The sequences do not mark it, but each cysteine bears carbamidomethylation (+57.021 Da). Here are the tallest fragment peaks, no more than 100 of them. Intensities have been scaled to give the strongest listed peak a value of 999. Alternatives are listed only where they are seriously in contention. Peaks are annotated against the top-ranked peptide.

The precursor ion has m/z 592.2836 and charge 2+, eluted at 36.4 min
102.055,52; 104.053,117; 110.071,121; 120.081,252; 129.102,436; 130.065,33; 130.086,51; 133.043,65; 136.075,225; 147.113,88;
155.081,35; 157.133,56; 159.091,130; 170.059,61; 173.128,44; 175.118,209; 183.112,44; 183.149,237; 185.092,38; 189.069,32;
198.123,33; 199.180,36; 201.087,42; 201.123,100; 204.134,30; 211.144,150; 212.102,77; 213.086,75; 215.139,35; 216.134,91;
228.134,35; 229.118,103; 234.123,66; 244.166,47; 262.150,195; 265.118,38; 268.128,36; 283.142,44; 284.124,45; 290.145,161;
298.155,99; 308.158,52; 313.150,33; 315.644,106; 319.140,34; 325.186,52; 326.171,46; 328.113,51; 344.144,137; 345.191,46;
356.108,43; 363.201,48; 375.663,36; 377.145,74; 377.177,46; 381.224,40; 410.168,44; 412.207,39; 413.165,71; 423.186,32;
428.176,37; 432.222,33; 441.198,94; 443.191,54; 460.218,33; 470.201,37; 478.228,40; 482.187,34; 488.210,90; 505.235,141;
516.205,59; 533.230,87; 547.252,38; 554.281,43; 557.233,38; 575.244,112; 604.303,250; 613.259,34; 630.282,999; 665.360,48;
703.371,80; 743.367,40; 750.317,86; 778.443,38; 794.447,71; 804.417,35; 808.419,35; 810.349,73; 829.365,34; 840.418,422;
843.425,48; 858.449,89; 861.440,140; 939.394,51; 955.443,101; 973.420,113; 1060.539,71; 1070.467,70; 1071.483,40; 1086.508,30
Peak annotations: y1 175.118, a2 201.123, b2 229.118, y2 290.145, y6++ 315.644, internal DPL 326.171, internal DDP 328.113, b3 344.144, b4-H2O 423.186, b4 441.198, y9++ 478.228, y5-NH3 516.205, y5 533.230, b5 554.281, y6-NH3 613.259, y6 630.282, y7 743.367, y8 840.418, y9 955.443, y10 1070.467
Ranked matches:
  IDDPLPGADDR	almost certain
Precursor mass error: +0.8 ppm | Cleavages seen: 8 of 10 | Protein: Heterogeneous nuclear ribonucleoprotein K-like (LOC116294627, A0A6P8HZM3) | Location: 363-373 | Observed mass: 1182.553 Da
Probable co-eluting peptide: WKPGEESVGTVVQDSR, 3+, precursor 591.96. Ions: y2 262.150, y3 377.177, y4 505.235, y5 604.303, y6 703.371, y7 804.417, y8 861.440

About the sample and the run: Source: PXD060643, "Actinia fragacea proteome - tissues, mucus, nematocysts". The origin of the sample is Actinia fragacea. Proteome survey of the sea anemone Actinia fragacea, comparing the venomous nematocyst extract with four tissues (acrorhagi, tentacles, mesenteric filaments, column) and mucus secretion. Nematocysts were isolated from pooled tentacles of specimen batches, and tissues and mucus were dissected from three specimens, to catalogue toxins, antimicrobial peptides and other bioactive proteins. Conditions of this sample: material: nematocysts; extract: SDT buffer protein extract, trypsin digest. Digestion was done with trypsin. Spectra from Q Exactive HF.